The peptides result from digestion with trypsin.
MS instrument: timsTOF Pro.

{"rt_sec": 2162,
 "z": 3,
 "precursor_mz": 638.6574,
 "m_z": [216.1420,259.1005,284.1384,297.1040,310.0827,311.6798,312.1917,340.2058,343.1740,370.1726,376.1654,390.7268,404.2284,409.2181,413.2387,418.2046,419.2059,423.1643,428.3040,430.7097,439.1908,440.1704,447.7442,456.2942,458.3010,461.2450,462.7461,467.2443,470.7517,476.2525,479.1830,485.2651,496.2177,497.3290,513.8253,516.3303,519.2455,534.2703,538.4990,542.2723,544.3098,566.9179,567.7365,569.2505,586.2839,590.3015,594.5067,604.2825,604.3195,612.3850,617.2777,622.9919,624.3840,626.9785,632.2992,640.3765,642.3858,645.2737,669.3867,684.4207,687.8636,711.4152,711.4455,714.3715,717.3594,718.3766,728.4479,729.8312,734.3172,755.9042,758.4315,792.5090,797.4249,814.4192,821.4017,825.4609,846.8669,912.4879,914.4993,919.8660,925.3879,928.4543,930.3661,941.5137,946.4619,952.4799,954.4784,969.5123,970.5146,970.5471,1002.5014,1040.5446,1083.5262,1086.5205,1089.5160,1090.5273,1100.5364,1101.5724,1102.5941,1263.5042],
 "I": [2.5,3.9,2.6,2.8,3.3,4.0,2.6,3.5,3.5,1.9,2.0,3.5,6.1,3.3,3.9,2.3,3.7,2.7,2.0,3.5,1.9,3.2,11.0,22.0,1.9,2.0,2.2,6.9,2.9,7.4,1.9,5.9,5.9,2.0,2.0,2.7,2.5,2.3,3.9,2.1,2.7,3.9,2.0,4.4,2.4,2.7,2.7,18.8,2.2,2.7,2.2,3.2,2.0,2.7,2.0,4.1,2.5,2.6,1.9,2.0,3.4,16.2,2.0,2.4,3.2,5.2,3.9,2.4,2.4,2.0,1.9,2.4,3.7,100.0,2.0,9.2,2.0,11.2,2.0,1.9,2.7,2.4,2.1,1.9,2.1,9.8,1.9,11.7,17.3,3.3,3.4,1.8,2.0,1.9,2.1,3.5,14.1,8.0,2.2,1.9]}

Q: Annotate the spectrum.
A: [(418.2046, "y3"), (604.2825, "y4"), (717.3594, "y5"), (814.4192, "y6"), (1089.5160, "y9"), (456.2942, "b4"), (640.3765, "b6"), (711.4152, "b7"), (825.4609, "b8"), (413.2387, "b8^2"), (912.4879, "b9"), (969.5123, "b10"), (485.2651, "b10^2"), (1100.5364, "b11"), (404.2284, "b8-H2O^2"), (447.7442, "b9-H2O^2"), (952.4799, "b10-NH3"), (476.2525, "b10-H2O^2"), (1083.5262, "b11-NH3"), (542.2723, "b11-NH3^2"), (590.3015, "b12-H2O^2"), (216.1420, "a2"), (612.3850, "a6"), (941.5137, "a10"), (370.1726, "PSAN internal")]

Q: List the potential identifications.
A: RSIVPSANSGMPLWQDR
Certainty: confident, 99%
Alternative assignments: nothing close